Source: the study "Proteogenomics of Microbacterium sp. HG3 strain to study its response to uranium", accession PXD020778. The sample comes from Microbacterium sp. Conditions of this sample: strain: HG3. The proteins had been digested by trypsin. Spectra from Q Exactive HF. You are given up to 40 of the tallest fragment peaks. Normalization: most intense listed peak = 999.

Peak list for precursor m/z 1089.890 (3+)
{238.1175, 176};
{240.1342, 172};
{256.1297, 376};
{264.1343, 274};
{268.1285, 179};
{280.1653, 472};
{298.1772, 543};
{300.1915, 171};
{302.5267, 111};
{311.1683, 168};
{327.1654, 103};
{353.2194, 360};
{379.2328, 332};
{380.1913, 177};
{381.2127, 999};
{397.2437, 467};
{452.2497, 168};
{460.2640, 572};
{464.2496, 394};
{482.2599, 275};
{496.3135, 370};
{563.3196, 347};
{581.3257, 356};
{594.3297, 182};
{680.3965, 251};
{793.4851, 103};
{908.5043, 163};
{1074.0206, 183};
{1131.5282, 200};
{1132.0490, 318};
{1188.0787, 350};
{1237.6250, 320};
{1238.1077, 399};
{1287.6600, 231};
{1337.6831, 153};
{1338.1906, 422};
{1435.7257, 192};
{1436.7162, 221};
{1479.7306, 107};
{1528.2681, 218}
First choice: AAAPSPVTVVLDC(cam)AGTDEAIEASLALVADRER, probable
Calculated mass: 3266.6453 Da
Intensity explained: 64%
Bonds covered: 8 of 31
Measured neutral mass: 3266.648 Da
Ion assignments:
{238.1175, 176} (int. APS-H2O);
{240.1342, 172} (int. AAP);
{256.1297, 376} (int. APS);
{264.1343, 274} (n/a);
{268.1285, 179} (n/a);
{280.1653, 472} (int. PVT-H2O);
{298.1772, 543} (int. PVT);
{300.1915, 171} (int. VTV);
{302.5267, 111} (n/a);
{311.1683, 168} (b4);
{327.1654, 103} (int. AAPS);
{353.2194, 360} (n/a);
{379.2328, 332} (n/a);
{380.1913, 177} (b5-H2O);
{381.2127, 999} (int. PSPV);
{397.2437, 467} (int. PVTV);
{452.2497, 168} (n/a);
{460.2640, 572} (y3);
{464.2496, 394} (n/a);
{482.2599, 275} (int. PSPVT);
{496.3135, 370} (int. PVTVV);
{563.3196, 347} (n/a);
{581.3257, 356} (int. PSPVTV);
{594.3297, 182} (b7);
{680.3965, 251} (n/a);
{793.4851, 103} (n/a);
{908.5043, 163} (n/a);
{1074.0206, 183} (y20(2+));
{1131.5282, 200} (y21(2+));
{1132.0490, 318} (n/a);
{1188.0787, 350} (y22(2+));
{1237.6250, 320} (y23(2+));
{1238.1077, 399} (n/a);
{1287.6600, 231} (n/a);
{1337.6831, 153} (y25(2+));
{1338.1906, 422} (y25(2+) 13C);
{1435.7257, 192} (y27(2+));
{1436.7162, 221} (n/a);
{1479.7306, 107} (n/a);
{1528.2681, 218} (n/a)